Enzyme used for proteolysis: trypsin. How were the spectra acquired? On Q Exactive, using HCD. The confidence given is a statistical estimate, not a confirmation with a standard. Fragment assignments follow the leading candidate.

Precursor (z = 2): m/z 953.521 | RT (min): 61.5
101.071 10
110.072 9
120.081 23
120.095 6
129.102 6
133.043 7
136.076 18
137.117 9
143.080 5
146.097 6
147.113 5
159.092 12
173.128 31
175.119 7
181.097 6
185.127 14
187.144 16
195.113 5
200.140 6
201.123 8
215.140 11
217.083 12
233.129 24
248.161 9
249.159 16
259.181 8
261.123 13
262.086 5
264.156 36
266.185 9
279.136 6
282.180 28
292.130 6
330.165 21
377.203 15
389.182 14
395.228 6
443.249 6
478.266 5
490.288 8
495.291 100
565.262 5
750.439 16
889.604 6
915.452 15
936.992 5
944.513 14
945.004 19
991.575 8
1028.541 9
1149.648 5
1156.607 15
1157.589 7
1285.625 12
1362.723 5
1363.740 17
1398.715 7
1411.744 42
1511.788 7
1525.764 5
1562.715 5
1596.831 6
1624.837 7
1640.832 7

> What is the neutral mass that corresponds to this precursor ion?
Neutral mass: 1905.027 Da; formula: (m/z − 1.00728) × 2.

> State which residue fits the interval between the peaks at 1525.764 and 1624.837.
Difference 99.073, in line with valine (V) (residue mass 99.068).

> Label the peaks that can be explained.
101.071 Q immonium, 120.081 F immonium, 173.128 internal IS-CO, 185.127 y_1, 201.123 internal IS, 249.159 b_2-NH3, 266.185 b_2, 282.180 y_2, 395.228 b_3, 478.266 y_4-NH3, 495.291 y_4, 750.439 b_6, 915.452 y_8, 944.513 precursor-H2O 2+, 945.004 precursor-NH3 2+, 991.575 b_8, 1028.541 y_9, 1149.648 b_10, 1156.607 y_10, 1285.625 y_11, 1398.715 y_12, 1411.744 b_12, 1511.788 y_13, 1525.764 b_13, 1624.837 b_14, 1640.832 y_14

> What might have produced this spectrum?
VR(+10)ELLEQISAFDNVPR(+10), high, 99%